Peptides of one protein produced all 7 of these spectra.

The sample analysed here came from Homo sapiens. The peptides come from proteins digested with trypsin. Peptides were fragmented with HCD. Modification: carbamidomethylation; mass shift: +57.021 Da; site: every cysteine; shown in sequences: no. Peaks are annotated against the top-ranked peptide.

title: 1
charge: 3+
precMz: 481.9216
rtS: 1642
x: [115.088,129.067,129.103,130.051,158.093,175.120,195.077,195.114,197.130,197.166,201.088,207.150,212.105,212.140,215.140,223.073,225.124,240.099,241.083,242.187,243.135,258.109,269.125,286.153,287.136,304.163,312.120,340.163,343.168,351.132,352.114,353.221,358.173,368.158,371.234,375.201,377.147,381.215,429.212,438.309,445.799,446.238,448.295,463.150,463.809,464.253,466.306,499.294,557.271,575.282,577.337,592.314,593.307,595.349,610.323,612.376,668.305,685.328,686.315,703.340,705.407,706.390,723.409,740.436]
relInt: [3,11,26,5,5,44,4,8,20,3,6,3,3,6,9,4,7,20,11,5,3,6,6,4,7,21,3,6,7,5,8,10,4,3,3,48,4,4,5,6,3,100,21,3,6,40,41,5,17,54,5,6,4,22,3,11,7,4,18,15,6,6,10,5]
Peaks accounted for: {"y1-NH3": 158.093, "y1": 175.120, "int(EA)": 201.088, "a2": 215.140, "b2-H2O": 225.124, "int(EQ-H2O)": 240.099, "int(LK)": 242.187, "b2": 243.135, "int(EQ)": 258.109, "y2-H2O": 286.153, "y2-NH3": 287.136, "y2": 304.163, "y6-H2O²⁺": 343.168, "b3-H2O": 353.221, "y3-NH3": 358.173, "b3": 371.234, "y3": 375.201, "y4-NH3": 429.212, "y4": 446.238, "b4-H2O": 466.306, "int(KLEQ)": 499.294, "y5-H2O": 557.271, "y5": 575.282, "y10-H2O²⁺": 592.314, "b5-H2O": 595.349, "y6-H2O": 685.328, "y6-NH3": 686.315, "y6": 703.340, "b6-H2O": 723.409}
Putative peptide: ELKLEQQEAAER, confident

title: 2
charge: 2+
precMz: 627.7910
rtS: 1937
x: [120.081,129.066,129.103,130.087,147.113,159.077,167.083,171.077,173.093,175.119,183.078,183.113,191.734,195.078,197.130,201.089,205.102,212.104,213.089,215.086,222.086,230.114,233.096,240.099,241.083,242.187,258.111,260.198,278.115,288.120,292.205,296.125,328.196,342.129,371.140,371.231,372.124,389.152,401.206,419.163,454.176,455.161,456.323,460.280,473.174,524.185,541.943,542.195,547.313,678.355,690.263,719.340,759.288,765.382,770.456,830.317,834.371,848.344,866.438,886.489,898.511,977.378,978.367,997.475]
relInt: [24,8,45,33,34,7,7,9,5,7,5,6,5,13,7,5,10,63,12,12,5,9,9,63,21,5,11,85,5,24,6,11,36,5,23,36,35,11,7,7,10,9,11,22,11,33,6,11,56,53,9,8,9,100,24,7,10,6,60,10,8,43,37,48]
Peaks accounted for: {"y1-H2O": 129.103, "y1-NH3": 130.087, "y1": 147.113, "int(SA)": 159.077, "int(AE-CO)": 173.093, "int(AE-H2O)": 183.078, "int(AE)": 201.089, "int(MT-CO)": 205.102, "int(MT-H2O)": 215.086, "a2": 230.114, "int(MT)": 233.096, "b2-H2O": 240.099, "b2-NH3": 241.083, "y2-H2O": 242.187, "b2": 258.111, "y2": 260.198, "int(SAE)": 288.120, "b3-H2O": 371.140, "y3-H2O": 371.231, "b3-NH3": 372.124, "b3": 389.152, "int(SAEL)": 401.206, "int(MSAE)": 419.163, "y4": 460.280, "b4-NH3": 473.174, "y5": 547.313, "y6": 678.355, "b6-H2O": 690.263, "y7": 765.382, "b8-H2O": 848.344, "y8": 866.438, "b9-H2O": 977.378, "b9-NH3": 978.367, "y9": 997.475}
Putative peptide: QEMTSMSAELK, confident

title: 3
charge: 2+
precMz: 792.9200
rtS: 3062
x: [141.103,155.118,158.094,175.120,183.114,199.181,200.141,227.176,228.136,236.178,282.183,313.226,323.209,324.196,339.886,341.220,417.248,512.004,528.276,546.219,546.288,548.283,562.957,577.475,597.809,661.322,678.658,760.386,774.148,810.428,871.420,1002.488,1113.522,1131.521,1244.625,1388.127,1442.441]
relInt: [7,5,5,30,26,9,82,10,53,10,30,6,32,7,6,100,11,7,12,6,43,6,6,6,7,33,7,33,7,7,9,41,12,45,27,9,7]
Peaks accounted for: {"y1-NH3": 158.094, "y1": 175.120, "int(LL-CO)": 199.181, "a2": 200.141, "int(LL)": 227.176, "b2": 228.136, "a3": 313.226, "b3-H2O": 323.209, "b3-NH3": 324.196, "b3": 341.220, "y3": 417.248, "y4-H2O": 528.276, "y4": 546.288, "y5": 661.322, "y6": 760.386, "y7-NH3": 871.420, "y8": 1002.488, "y9-H2O": 1113.522, "y9": 1131.521, "y10": 1244.625}
Putative peptide: NLLLQ[+0.9840]NQVDELER, confident

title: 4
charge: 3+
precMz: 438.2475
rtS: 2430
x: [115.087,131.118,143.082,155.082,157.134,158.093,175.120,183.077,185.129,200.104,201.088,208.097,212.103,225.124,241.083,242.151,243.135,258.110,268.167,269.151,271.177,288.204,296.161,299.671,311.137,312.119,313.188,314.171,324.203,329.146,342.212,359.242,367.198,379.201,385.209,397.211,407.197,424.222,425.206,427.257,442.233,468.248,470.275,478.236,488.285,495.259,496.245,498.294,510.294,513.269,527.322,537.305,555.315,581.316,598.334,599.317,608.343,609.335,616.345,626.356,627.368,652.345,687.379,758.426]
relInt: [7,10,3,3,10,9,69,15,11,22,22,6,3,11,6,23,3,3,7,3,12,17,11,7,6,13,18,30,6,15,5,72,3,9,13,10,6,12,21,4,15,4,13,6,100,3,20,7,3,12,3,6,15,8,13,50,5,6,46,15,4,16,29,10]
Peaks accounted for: {"int(AA-CO)": 115.087, "int(AA)": 143.082, "int(LA-CO)": 157.134, "y1-NH3": 158.093, "y1": 175.120, "int(AE-H2O)": 183.077, "int(LA)": 185.129, "int(QA)": 200.104, "int(AE)": 201.088, "b2-NH3": 225.124, "b2": 242.151, "int(EL)": 243.135, "int(QE)": 258.110, "y2-NH3": 271.177, "y2": 288.204, "b3-NH3": 296.161, "y5-H2O²⁺": 299.671, "int(QAE-H2O)": 311.137, "b3": 313.188, "int(AEL)": 314.171, "int(QAE)": 329.146, "y3-NH3": 342.212, "y3": 359.242, "int(AELA)": 385.209, "b4-H2O": 424.222, "b4-NH3": 425.206, "b4": 442.233, "y4-H2O": 470.275, "y4": 488.285, "a5": 527.322, "b5-H2O": 537.305, "b5": 555.315, "y5-H2O": 598.334, "y5-NH3": 599.317, "b6-H2O": 608.343, "y5": 616.345, "b6": 626.356, "y6": 687.379, "y7": 758.426}
Putative peptide: LQAELAAQEALR, fairly confident

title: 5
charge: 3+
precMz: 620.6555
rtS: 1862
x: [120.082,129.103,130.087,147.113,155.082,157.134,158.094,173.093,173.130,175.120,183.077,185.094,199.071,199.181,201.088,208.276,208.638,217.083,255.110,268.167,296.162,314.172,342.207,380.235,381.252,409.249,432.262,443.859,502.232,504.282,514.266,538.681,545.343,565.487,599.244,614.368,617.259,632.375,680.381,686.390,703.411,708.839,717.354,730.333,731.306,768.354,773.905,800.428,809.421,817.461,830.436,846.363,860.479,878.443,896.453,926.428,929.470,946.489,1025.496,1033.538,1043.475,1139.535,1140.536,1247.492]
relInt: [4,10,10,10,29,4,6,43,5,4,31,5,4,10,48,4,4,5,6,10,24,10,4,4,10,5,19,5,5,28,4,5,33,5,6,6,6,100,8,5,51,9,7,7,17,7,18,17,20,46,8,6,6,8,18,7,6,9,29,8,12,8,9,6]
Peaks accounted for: {"y1-H2O": 129.103, "y1-NH3": 130.087, "y1": 147.113, "a2": 173.093, "b2-H2O": 183.077, "int(ES-H2O)": 199.071, "b2": 201.088, "int(ES)": 217.083, "b3-H2O": 296.162, "b3": 314.172, "int(LLD)": 342.207, "b4-H2O": 409.249, "y3": 432.262, "int(LDRE)": 514.266, "y4": 545.343, "y5-H2O": 614.368, "y5": 632.375, "b6-H2O": 680.381, "y6-NH3": 686.390, "y6": 703.411, "y12-NH3²⁺": 708.839, "y12²⁺": 717.354, "y13²⁺": 773.905, "y7-NH3": 800.428, "b7-H2O": 809.421, "y7": 817.461, "y14²⁺": 830.436, "b8-H2O": 896.453, "y8-NH3": 929.470, "y8": 946.489, "b9-H2O": 1025.496, "y9": 1033.538, "b10-H2O": 1139.535, "b10-NH3": 1140.536}
Putative peptide: EALLDRESENASLREK, confident

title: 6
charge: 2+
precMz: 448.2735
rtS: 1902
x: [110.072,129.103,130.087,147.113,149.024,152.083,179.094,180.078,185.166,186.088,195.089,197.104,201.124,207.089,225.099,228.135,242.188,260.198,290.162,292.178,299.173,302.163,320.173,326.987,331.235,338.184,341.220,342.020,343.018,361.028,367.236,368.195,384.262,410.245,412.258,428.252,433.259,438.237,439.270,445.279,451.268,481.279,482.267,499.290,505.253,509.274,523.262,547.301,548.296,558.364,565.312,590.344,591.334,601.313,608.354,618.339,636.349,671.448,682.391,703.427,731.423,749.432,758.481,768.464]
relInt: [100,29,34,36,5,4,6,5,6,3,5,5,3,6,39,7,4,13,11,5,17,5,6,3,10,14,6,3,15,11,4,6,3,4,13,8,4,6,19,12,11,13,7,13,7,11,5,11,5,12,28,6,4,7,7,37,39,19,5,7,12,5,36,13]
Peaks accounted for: {"immonium H": 110.072, "y1-H2O": 129.103, "y1-NH3": 130.087, "y1": 147.113, "int(NA)": 186.088, "a2": 197.104, "int(SI)": 201.124, "b2-H2O": 207.089, "b2": 225.099, "int(IN)": 228.135, "y2-H2O": 242.188, "y2": 260.198, "int(INA)": 299.173, "b3-H2O": 320.173, "y3": 331.235, "b3": 338.184, "int(IIN)": 341.220, "int(IINA)": 412.258, "y4-NH3": 428.252, "b4-H2O": 433.259, "prec-H2O²⁺": 439.270, "y4": 445.279, "b4": 451.268, "b5-H2O": 547.301, "y5": 558.364, "b5": 565.312, "a6": 608.354, "b6-H2O": 618.339, "b6": 636.349, "y6": 671.448, "b7-H2O": 731.423, "b7": 749.432, "y7": 758.481}
Putative peptide: HSIINALK, confident

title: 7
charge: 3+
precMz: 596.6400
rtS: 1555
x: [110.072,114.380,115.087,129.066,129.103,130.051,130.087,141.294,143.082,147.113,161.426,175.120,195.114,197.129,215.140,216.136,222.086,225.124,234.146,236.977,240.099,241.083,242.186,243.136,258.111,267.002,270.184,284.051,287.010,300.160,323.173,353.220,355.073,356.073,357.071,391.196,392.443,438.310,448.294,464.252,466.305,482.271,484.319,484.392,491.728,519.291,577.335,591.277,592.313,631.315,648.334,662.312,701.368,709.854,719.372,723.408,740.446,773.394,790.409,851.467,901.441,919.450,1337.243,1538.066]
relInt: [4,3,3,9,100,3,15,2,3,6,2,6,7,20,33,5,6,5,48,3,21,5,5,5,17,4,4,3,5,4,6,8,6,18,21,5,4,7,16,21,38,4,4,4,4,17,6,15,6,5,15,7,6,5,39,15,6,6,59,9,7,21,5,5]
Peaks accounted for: {"int(AA-CO)": 115.087, "y1-H2O": 129.103, "y1-NH3": 130.087, "int(AA)": 143.082, "y1": 147.113, "a2": 215.140, "y2-H2O": 216.136, "b2-H2O": 225.124, "y2": 234.146, "int(EQ-H2O)": 240.099, "int(LK)": 242.186, "b2": 243.136, "int(EQ)": 258.111, "b3-H2O": 353.220, "b4-H2O": 466.305, "b4": 484.319, "y4": 519.291, "y5": 648.334, "y6-H2O": 701.368, "y6": 719.372, "b6-H2O": 723.408, "y13²⁺": 773.394, "y7": 790.409, "b7-H2O": 851.467, "y8-H2O": 901.441, "y8": 919.450}
Putative peptide: ELKLEQQEAAERESK, fairly confident

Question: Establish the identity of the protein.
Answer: Leucine-rich repeat-containing protein 45 (LRRC45, Q96CN5).

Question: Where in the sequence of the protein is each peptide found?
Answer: HSIINALK (295-302), ELKLEQQEAAER (343-354), ELKLEQQEAAERESK (343-357), NLLLQNQVDELER (369-381), QEMTSMSAELK (395-405), LQAELAAQEALR (583-594), EALLDRESENASLREK (613-628).

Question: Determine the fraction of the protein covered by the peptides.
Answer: Sequence coverage: 75/670 residues, 11%.